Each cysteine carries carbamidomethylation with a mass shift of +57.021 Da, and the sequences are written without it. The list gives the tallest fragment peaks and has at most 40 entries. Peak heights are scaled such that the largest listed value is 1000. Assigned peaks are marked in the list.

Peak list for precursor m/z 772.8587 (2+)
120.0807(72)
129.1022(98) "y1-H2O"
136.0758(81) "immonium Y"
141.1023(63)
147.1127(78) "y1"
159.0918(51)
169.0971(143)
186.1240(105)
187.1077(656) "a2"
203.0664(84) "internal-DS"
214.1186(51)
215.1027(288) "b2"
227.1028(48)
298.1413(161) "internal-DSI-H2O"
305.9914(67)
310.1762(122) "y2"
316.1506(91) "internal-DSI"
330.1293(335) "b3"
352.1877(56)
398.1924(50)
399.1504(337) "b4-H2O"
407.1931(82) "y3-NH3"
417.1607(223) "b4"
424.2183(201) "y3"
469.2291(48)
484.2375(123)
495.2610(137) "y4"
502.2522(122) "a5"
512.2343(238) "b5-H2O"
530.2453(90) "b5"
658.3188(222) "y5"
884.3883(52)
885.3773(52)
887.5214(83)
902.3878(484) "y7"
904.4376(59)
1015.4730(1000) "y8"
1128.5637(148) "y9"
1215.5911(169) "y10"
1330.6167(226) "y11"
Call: N(deam)VDSILEDYANYK 99%
Elemental formula: C68H101N15O26
Precursor mass error: -0.9 ppm
Bond coverage: 10 of 12
Protein's organism: Homo sapiens
Precursor neutral mass: 1543.703 Da
Residues the ladder does not order: N1-V2, E7-D8

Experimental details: Derived from Homo sapiens. Cleavage enzyme: trypsin. Which fragmentation method? HCD.